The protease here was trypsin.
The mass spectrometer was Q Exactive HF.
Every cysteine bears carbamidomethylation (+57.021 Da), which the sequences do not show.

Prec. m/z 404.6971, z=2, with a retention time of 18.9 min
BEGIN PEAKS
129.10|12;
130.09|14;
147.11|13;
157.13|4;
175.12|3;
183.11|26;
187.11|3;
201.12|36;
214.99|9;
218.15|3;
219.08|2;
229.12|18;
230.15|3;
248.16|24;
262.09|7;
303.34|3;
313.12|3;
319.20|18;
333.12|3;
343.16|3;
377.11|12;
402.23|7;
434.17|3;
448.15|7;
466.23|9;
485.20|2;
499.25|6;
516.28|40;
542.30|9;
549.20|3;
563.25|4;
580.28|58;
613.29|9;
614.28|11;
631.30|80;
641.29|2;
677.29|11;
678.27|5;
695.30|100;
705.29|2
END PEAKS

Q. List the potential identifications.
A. {"LDNM[Oxidation]ATK": "very high"}

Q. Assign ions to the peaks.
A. 129.10 (y1-H2O), 130.09 (y1-NH3), 147.11 (y1), 201.12 (a2), 219.08 (M[Oxidation]A internal), 229.12 (b2), 230.15 (y2-H2O), 248.16 (y2), 262.09 (NM[Oxidation] internal), 319.20 (y3), 333.12 (NM[Oxidation]A internal), 343.16 (b3), 377.11 (DNM[Oxidation] internal), 402.23 (y4-CH4SO), 434.17 (NM[Oxidation]AT internal), 448.15 (DNM[Oxidation]A internal), 466.23 (y4), 516.28 (y5-CH4SO), 563.25 (y5-NH3), 580.28 (y5), 631.30 (y6-CH4SO), 677.29 (y6-H2O), 678.27 (y6-NH3), 695.30 (y6)

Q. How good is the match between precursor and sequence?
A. The error is 0.0 ppm, given a calculated m/z of 404.6971.